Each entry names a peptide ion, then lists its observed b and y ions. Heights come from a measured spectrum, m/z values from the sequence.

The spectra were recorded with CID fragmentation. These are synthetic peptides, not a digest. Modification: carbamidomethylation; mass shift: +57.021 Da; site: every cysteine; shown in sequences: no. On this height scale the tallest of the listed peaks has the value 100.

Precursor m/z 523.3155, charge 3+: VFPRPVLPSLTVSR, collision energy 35
809.503 (11) [b7]
759.436 (4) [y7]
661.401 (100) [y12^2]
653.898 (2) [b12^2]
604.364 (2) [b11^2]
575.351 (1) [y5]
553.840 (2) [b10^2]
462.267 (4) [y4]
453.782 (1) [b8^2]
405.255 (5) [b7^2]
380.222 (21) [y7^2]
361.219 (2) [y3]
247.144 (11) [b2]

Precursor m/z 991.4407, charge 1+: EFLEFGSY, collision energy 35
862.398 (1) [y7]
810.367 (100) [b7]
723.335 (42) [b6]
715.330 (22) [y6]
666.313 (59) [b5]
602.246 (27) [y5]
519.245 (25) [b4]
473.203 (37) [y4]
390.202 (26) [b3]
326.135 (2) [y3]
277.118 (2) [b2]

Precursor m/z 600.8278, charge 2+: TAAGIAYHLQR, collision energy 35
1028.564 (10) [y9]
1026.537 (9) [b10]
957.526 (14) [y8]
900.505 (10) [y7]
898.478 (11) [b9]
787.421 (100) [y6]
785.394 (9) [b8]
716.384 (52) [y5]
648.335 (3) [b7]
553.320 (33) [y4]
550.304 (9) [y10^2]
514.785 (76) [y9^2]
485.272 (5) [b6]
479.267 (26) [y8^2]
450.756 (4) [y7^2]
449.743 (1) [b9^2]
416.262 (16) [y3]
414.235 (11) [b5]
394.214 (5) [y6^2]
358.696 (1) [y5^2]
303.178 (9) [y2]
301.151 (10) [b4]
244.129 (4) [b3]
175.119 (3) [y1]
173.092 (1) [b2]

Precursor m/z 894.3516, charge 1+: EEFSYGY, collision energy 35
713.278 (63) [b6]
656.256 (100) [b5]
636.266 (53) [y5]
493.193 (14) [b4]
489.198 (24) [y4]
406.161 (24) [b3]
402.166 (24) [y3]
259.092 (9) [b2]

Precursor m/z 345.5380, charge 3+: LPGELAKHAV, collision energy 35
461.261 (100) [y9^2]
459.264 (5) [b9^2]
423.745 (2) [b8^2]
412.735 (14) [y8^2]
319.703 (2) [y6^2]
227.642 (2) [y4^2]
211.144 (2) [b2]

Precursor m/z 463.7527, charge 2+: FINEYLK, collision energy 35
780.393 (5) [b6]
779.430 (5) [y6]
667.309 (36) [b5]
666.346 (100) [y5]
552.303 (5) [y4]
504.245 (1) [b4]
423.260 (3) [y3]
375.203 (2) [b3]
261.160 (21) [b2]
260.197 (2) [y2]
147.113 (2) [y1]

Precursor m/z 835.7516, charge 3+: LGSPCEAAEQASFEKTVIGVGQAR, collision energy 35
1196.582 (23) [y23^2]
1168.071 (9) [y22^2]
1157.664 (5) [y11]
1130.549 (5) [b22^2]
1124.555 (100) [y21^2]
1114.483 (5) [b11]
1076.029 (36) [y20^2]
1043.446 (5) [b10]
1038.009 (32) [b20^2]
1028.621 (9) [y10]
996.013 (91) [y19^2]
988.475 (9) [b19^2]
959.964 (9) [b18^2]
931.492 (64) [y18^2]
915.388 (9) [b9]
903.422 (23) [b17^2]
900.526 (23) [y9]
895.973 (41) [y17^2]
860.455 (41) [y16^2]
803.364 (9) [b15^2]
799.478 (23) [y8]
795.934 (27) [y15^2]
786.345 (18) [b8]
731.904 (5) [y14^2]
715.308 (14) [b7]
700.410 (100) [y7]
696.386 (14) [y13^2]
652.870 (9) [y12^2]
644.271 (9) [b6]
587.326 (64) [y6]
579.336 (5) [y11^2]
530.305 (14) [y5]
515.228 (5) [b5]
514.814 (5) [y10^2]
431.236 (18) [y4]

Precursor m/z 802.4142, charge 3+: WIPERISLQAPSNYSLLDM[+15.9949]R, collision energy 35
1282.610 (2) [y11]
1211.573 (11) [y10]
1194.663 (8) [b10]
1123.626 (4) [b9]
1116.062 (1) [b19^2]
1114.520 (1) [y9]
1053.536 (100) [y18^2]
1042.544 (3) [b18^2]
1027.488 (1) [y8]
995.567 (3) [b8]
985.031 (4) [b17^2]
928.489 (5) [b16^2]
913.445 (2) [y7]
882.483 (2) [b7]
871.947 (2) [b15^2]
828.431 (8) [b14^2]
762.380 (2) [y13^2]
750.381 (8) [y6]
746.899 (3) [b13^2]
705.838 (2) [y12^2]
689.878 (1) [b12^2]
682.367 (2) [b5]
663.349 (3) [y5]
646.362 (2) [b11^2]
641.808 (7) [y11^2]
606.290 (17) [y10^2]
597.835 (10) [b10^2]
562.317 (3) [b9^2]
550.265 (4) [y4]
437.181 (3) [y3]
322.154 (2) [y2]
300.171 (5) [b2]

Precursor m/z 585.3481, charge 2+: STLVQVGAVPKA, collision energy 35
981.609 (5) [y10]
952.546 (3) [b10]
868.525 (13) [y9]
855.493 (100) [b9]
769.457 (23) [y8]
756.425 (16) [b8]
685.388 (4) [b7]
641.398 (12) [y7]
628.366 (11) [b6]
542.330 (19) [y6]
541.832 (7) [y11^2]
540.824 (6) [b11^2]
529.298 (11) [b5]
491.308 (11) [y10^2]
485.308 (6) [y5]
414.271 (17) [y4]
401.239 (10) [b4]
385.232 (2) [y8^2]
315.203 (78) [y3]
302.171 (5) [b3]
218.150 (3) [y2]

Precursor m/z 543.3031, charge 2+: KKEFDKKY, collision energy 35
957.504 (17) [y7]
904.525 (3) [b7]
829.409 (15) [y6]
776.430 (38) [b6]
700.366 (6) [y5]
648.335 (53) [b5]
553.298 (1) [y4]
533.308 (2) [b4]
479.256 (16) [y7^2]
452.766 (100) [b7^2]
438.271 (38) [y3]
388.719 (4) [b6^2]
386.240 (3) [b3]
310.176 (18) [y2]
257.197 (9) [b2]
182.081 (1) [y1]